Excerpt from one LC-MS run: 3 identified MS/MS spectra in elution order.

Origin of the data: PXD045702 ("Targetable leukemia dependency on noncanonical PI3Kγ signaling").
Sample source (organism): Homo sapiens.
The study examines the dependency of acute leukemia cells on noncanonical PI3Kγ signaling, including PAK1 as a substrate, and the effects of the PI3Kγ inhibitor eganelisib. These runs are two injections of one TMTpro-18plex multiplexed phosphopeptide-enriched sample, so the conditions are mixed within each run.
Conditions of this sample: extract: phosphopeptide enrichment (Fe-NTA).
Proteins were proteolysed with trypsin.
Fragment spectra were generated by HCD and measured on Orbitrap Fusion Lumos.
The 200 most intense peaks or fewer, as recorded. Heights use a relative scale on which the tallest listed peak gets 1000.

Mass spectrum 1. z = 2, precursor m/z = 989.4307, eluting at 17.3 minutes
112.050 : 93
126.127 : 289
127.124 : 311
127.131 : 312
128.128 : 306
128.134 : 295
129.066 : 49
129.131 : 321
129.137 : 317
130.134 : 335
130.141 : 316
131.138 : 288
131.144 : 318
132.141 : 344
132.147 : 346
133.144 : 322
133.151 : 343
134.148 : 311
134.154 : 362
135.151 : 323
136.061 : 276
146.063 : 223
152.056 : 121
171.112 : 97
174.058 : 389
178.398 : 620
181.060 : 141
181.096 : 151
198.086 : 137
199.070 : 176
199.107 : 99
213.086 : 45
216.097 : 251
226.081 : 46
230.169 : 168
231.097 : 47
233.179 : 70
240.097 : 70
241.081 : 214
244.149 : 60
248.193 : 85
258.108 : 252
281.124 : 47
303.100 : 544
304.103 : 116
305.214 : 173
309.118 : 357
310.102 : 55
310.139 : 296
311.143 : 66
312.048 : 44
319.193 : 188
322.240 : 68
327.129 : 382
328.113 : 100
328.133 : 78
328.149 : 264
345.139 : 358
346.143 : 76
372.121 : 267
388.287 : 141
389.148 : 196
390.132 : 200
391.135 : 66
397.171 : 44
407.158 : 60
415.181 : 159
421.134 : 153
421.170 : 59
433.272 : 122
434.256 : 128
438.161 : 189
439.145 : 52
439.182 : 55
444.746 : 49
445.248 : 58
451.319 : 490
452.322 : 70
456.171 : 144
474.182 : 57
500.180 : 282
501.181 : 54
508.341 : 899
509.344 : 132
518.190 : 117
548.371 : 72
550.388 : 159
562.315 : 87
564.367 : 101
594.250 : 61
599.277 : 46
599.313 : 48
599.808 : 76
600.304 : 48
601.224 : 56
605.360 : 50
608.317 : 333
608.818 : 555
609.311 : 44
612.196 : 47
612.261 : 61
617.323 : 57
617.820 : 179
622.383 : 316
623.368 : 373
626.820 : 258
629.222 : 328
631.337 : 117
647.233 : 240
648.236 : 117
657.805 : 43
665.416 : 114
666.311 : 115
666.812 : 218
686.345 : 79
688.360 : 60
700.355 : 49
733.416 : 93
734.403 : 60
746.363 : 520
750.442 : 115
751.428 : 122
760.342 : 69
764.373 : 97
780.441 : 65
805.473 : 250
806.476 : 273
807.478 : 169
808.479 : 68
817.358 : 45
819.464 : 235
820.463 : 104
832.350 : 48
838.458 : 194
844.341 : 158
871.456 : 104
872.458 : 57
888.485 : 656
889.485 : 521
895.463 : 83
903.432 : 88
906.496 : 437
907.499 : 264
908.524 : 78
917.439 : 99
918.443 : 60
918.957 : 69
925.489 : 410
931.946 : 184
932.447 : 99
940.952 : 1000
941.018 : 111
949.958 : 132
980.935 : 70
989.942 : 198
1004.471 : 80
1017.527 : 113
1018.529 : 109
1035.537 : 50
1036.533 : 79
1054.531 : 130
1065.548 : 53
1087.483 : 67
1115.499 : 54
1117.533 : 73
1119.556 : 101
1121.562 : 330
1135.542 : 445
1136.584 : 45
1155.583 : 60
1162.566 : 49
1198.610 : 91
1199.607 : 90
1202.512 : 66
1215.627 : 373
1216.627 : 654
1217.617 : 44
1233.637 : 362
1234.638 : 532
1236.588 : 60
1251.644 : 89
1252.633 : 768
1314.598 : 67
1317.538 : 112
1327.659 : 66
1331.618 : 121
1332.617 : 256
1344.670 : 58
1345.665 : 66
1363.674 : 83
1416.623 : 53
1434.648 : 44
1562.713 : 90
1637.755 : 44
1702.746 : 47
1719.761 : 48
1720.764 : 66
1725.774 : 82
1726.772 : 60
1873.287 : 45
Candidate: [Acetyl]-MESQEPTESS[Phospho]QNGK[TMTpro]
Conf.: highly likely, 90%
Could also be: none
Share of listed intensity explained: 44%
Organism: Homo sapiens
Order not fixed by the main ion series: P6-E8
Labelled peaks:
126.127,tag reporter
127.124,tag reporter
127.131,tag reporter
128.128,tag reporter
128.134,tag reporter
129.131,tag reporter
129.137,tag reporter
130.134,tag reporter
130.141,tag reporter
131.138,tag reporter
131.144,tag reporter
132.141,tag reporter
132.147,tag reporter
133.144,tag reporter
133.151,tag reporter
134.148,tag reporter
134.154,tag reporter
135.151,tag reporter
146.063,a1
174.058,b1
303.100,b2
304.103,b2 13C
305.214,whole tag
310.139,internal-EPT-H2O
311.143,internal-EPT-H2O 13C
327.129,internal-ESQ-H2O
328.133,internal-ESQ-H2O 13C
328.149,internal-EPT
345.139,internal-ESQ
346.143,internal-ESQ 13C
372.121,b3-H2O
390.132,b3
391.135,b3 13C
415.181,internal-PTES
451.319,y1
452.322,y1 13C
474.182,internal-ESQE
500.180,b4-H2O
501.181,b4-H2O 13C
508.341,y2
509.344,y2 13C
518.190,b4
605.360,y3-NH3
617.323,y9-H3PO4 2+
622.383,y3
629.222,b5-H2O
647.233,b5
648.236,b5 13C
666.311,y9 2+
733.416,y4-NH3
750.442,y4
819.464,y5-H3PO4
820.463,y5-H3PO4 13C
906.496,y6-H3PO4
907.499,y6-H3PO4 13C
917.439,y5
918.443,y5 13C
1004.471,y6
1035.537,y7-H3PO4
1115.499,y7-H2O
1136.584,y8-H3PO4
1233.637,y9-H3PO4
1234.638,y9-H3PO4 13C
1314.598,y9-NH3
1331.618,y9

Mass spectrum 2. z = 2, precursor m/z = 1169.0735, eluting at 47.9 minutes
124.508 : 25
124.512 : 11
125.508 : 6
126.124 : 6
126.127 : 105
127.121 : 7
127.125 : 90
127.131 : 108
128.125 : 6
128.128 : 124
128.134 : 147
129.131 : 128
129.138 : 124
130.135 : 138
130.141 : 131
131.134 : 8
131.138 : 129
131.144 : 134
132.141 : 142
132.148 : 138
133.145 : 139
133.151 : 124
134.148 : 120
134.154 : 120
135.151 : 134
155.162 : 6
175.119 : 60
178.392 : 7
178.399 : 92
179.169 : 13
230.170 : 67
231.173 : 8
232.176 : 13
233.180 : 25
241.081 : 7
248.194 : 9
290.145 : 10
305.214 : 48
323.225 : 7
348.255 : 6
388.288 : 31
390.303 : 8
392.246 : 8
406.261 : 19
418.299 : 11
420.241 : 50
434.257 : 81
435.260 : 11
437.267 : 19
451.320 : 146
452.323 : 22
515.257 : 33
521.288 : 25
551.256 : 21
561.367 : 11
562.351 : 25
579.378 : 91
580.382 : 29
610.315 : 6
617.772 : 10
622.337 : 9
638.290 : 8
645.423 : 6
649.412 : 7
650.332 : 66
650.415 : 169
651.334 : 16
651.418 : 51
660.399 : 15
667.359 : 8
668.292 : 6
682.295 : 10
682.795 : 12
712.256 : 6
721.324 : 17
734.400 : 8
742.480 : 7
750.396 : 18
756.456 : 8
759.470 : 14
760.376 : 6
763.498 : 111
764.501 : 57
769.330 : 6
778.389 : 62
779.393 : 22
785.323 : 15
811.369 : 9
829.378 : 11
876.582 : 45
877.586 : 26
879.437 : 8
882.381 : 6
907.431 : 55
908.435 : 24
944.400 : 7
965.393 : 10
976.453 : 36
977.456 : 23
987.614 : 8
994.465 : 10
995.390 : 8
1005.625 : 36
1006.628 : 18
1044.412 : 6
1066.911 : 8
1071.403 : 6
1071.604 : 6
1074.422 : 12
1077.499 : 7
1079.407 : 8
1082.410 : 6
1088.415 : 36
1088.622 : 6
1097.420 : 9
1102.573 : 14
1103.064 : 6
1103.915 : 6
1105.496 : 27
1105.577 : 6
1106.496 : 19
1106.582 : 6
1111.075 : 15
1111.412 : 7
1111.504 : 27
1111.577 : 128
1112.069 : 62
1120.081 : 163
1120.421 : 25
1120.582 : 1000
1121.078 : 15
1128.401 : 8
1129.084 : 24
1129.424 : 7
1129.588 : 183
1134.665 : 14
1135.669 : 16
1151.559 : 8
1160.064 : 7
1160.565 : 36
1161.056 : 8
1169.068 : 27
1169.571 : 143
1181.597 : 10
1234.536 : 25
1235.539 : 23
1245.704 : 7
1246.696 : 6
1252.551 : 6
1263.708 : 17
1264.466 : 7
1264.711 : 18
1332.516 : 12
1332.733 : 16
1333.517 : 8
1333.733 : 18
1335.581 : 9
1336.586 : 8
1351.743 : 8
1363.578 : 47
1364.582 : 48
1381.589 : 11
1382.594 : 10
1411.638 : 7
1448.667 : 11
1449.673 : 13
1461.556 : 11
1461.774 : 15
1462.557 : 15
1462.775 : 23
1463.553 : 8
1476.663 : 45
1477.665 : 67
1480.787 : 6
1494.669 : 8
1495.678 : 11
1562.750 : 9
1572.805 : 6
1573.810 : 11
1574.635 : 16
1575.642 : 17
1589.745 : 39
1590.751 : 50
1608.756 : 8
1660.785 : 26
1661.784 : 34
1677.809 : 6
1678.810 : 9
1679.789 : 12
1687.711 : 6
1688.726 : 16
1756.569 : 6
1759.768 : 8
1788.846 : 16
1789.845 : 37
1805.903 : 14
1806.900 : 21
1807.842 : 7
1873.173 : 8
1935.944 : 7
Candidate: [TMTpro]-ESEQES[Phospho]EEEILAQK[TMTpro]
Conf.: almost certain, 99%
Could also be: none
Share of listed intensity explained: 62%
Organism: Homo sapiens
Order not fixed by the main ion series: none
Labelled peaks:
126.124,tag reporter
126.127,tag reporter
127.121,tag reporter
127.125,tag reporter
127.131,tag reporter
128.125,tag reporter
128.128,tag reporter
128.134,tag reporter
129.131,tag reporter
129.138,tag reporter
130.135,tag reporter
130.141,tag reporter
131.134,tag reporter
131.138,tag reporter
131.144,tag reporter
132.141,tag reporter
132.148,tag reporter
133.145,tag reporter
133.151,tag reporter
134.148,tag reporter
134.154,tag reporter
135.151,tag reporter
305.214,whole tag
406.261,a1
434.257,b1
435.260,b1 13C
451.320,y1
452.323,y1 13C
521.288,b2
561.367,y2-H2O
562.351,y2-NH3
579.378,y2
580.382,y2 13C
622.337,a3
650.332,b3
650.415,y3
651.334,b3 13C
651.418,y3 13C
750.396,a4
760.376,b4-H2O
763.498,y4
764.501,y4 13C
778.389,b4
779.393,b4 13C
876.582,y5
877.586,y5 13C
879.437,a5
907.431,b5
908.435,b5 13C
976.453,b6-H3PO4
977.456,b6-H3PO4 13C
987.614,y6-H2O
1005.625,y6
1006.628,y6 13C
1074.422,b6
1105.496,b7-H3PO4
1106.496,b7-H3PO4 13C
1120.081,prec-H3PO4 2+
1134.665,y7
1135.669,y7 13C
1160.064,prec-H2O 2+
1160.565,prec-NH3 2+
1169.068,prec 2+
1234.536,b8-H3PO4
1235.539,b8-H3PO4 13C
1245.704,y8-H2O
1246.696,y8-H2O 13C
1263.708,y8
1264.711,y8 13C
1332.516,b8
1332.733,y9-H3PO4
1333.517,b8 13C
1333.733,y9-H3PO4 13C
1363.578,b9-H3PO4
1364.582,b9-H3PO4 13C
1461.556,b9
1461.774,y10-H3PO4
1462.557,b9 13C
1462.775,y10-H3PO4 13C
1463.553,b9 13C2
1476.663,b10-H3PO4
1477.665,b10-H3PO4 13C
1574.635,b10
1575.642,b10 13C
1589.745,b11-H3PO4
1590.751,b11-H3PO4 13C
1660.785,b12-H3PO4
1661.784,b12-H3PO4 13C
1687.711,b11
1788.846,b13-H3PO4
1805.903,y13-H3PO4
1806.900,y13-H3PO4 13C

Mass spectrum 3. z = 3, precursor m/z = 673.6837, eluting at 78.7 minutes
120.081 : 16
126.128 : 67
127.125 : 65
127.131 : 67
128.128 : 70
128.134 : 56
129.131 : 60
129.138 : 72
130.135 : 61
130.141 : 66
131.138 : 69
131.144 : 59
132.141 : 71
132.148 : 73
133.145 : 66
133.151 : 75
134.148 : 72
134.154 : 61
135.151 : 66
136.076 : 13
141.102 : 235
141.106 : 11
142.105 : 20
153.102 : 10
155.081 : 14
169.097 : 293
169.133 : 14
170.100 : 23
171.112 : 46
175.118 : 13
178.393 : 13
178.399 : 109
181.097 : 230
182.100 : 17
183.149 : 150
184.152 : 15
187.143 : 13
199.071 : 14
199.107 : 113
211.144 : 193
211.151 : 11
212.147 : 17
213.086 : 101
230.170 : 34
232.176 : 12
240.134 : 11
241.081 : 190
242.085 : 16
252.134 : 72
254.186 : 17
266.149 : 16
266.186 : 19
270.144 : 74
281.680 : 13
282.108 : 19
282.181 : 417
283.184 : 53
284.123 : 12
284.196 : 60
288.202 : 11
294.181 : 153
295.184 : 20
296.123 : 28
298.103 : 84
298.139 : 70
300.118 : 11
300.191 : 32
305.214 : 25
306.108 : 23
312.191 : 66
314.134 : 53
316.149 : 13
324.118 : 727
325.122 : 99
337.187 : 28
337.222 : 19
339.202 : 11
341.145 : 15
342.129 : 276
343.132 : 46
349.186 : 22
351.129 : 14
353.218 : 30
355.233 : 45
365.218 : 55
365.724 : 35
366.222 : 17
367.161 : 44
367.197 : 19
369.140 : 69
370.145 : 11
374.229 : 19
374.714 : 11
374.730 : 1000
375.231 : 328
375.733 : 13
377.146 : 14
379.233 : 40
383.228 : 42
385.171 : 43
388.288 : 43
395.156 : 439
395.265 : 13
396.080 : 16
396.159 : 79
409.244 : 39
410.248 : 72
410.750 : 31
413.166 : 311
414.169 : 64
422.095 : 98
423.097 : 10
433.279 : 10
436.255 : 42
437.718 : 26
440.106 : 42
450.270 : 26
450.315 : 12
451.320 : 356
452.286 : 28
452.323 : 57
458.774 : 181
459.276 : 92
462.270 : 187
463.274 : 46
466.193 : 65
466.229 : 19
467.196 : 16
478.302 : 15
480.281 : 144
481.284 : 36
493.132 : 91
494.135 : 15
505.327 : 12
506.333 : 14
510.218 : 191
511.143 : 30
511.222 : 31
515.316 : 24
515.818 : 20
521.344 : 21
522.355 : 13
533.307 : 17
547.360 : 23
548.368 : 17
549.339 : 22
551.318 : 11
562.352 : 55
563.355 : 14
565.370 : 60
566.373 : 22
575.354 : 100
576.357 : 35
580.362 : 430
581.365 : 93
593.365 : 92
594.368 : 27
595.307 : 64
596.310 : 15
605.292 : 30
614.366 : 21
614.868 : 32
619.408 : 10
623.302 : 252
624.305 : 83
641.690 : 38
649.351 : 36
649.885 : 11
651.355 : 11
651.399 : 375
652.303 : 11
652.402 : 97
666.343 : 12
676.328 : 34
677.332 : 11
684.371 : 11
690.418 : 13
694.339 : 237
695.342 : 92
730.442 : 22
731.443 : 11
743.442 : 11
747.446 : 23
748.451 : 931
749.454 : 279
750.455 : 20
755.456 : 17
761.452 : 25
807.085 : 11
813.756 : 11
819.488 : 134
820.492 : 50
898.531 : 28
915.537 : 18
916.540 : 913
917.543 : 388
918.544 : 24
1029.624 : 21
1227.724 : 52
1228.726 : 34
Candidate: [Acetyl]-S[Phospho]ETAPLAPTIPAPAEK[TMTpro]
Conf.: highly likely, 95%
Could also be: none
Share of listed intensity explained: 76%
Organism: Homo sapiens
Order not fixed by the main ion series: S1-T3, P5-L6, P8-T9
Labelled peaks:
126.128,tag reporter
127.125,tag reporter
127.131,tag reporter
128.128,tag reporter
128.134,tag reporter
129.131,tag reporter
129.138,tag reporter
130.135,tag reporter
130.141,tag reporter
131.138,tag reporter
131.144,tag reporter
132.141,tag reporter
132.148,tag reporter
133.145,tag reporter
133.151,tag reporter
134.148,tag reporter
134.154,tag reporter
135.151,tag reporter
141.102,internal-AP-CO
142.105,internal-AP-CO 13C
169.097,internal-AP
170.100,internal-AP 13C
171.112,internal-PT-CO
181.097,internal-PT-H2O
182.100,internal-PT-H2O 13C
183.149,internal-PL-CO
184.152,internal-PL-CO 13C
199.107,internal-PT
211.144,internal-PL
212.147,internal-PL 13C
240.134,internal-APA
241.081,b2-H3PO4
242.085,b2-H3PO4 13C
252.134,internal-TAP-H2O
266.149,internal-PAP
270.144,internal-TAP
281.680,y2-H2O 2+
282.181,internal-APL
283.184,internal-APL 13C
294.181,internal-PTI-H2O
295.184,internal-PTI-H2O 13C
298.139,internal-PAE
305.214,whole tag
312.191,internal-PTI
337.187,internal-PAPA
342.129,b3-H3PO4
343.132,b3-H3PO4 13C
353.218,internal-APLA
365.724,y4-H2O 2+
366.222,y4-H2O 2+ 13C
374.730,y4 2+
375.231,y4 2+ 13C
375.733,y4 2+ 13C2
379.233,internal-PLAP
383.228,internal-TAPL
409.244,internal-PTIP
410.248,y5 2+
410.750,y5 2+ 13C
413.166,b4-H3PO4
414.169,b4-H3PO4 13C
422.095,b3-H2O
423.097,b3-H2O 13C
440.106,b3
451.320,y1
452.323,y1 13C
458.774,y6 2+
459.276,y6 2+ 13C
466.229,internal-PAPAE
480.281,internal-PLAPT
481.284,internal-PLAPT 13C
493.132,b4-H2O
494.135,b4-H2O 13C
510.218,b5-H3PO4
511.143,b4
511.222,b5-H3PO4 13C
515.316,y7 2+
515.818,y7 2+ 13C
562.352,y2-H2O
563.355,y2-H2O 13C
580.362,y2
581.365,y2 13C
593.365,internal-PLAPTI
594.368,internal-PLAPTI 13C
614.366,y9 2+
614.868,y9 2+ 13C
623.302,b6-H3PO4
624.305,b6-H3PO4 13C
649.885,y10 2+
651.399,y3
652.402,y3 13C
694.339,b7-H3PO4
695.342,b7-H3PO4 13C
730.442,y4-H2O
731.443,y4-H2O 13C
748.451,y4
749.454,y4 13C
750.455,y4 13C2
819.488,y5
820.492,y5 13C
898.531,y6-H2O
916.540,y6
917.543,y6 13C
918.544,y6 13C2
1029.624,y7
1227.724,y9
1228.726,y9 13C